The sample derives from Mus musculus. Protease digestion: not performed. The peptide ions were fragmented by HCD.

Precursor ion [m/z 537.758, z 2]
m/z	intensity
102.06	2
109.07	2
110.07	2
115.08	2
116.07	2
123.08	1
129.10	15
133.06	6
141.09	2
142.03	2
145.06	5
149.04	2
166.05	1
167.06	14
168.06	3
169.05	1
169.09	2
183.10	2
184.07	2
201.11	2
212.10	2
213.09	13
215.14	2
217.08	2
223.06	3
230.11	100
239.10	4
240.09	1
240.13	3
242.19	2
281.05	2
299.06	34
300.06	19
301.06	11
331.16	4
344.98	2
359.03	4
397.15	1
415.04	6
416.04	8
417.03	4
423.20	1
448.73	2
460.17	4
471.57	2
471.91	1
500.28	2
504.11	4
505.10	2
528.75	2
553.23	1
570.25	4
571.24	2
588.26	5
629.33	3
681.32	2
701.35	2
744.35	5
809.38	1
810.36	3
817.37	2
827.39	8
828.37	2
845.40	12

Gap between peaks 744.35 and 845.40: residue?
They sit 101.05 apart, and that matches threonine (T) (residue mass 101.05).

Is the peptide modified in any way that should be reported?
No, nothing to report.

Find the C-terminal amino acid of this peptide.
N, asparagine.

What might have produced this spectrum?
GSLKNEDTPN - 0.99

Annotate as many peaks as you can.
102.06 E immonium; 133.06 y(1); 145.06 b(2); 212.10 y(2)-H2O; 213.09 y(2)-NH3; 217.08 int(DT); 230.11 y(2); 240.13 b(3)-H2O; 242.19 int(LK); 331.16 y(3); 423.20 b(8)++; 460.17 int(NEDT); 500.28 b(5); 528.75 prec-H2O++; 629.33 b(6); 744.35 b(7); 817.37 y(7); 827.39 b(8)-H2O; 828.37 b(8)-NH3; 845.40 b(8)

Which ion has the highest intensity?
m/z: 230.11 | Ion: y(2) | Description: the last 2 residues (PN), charge 1+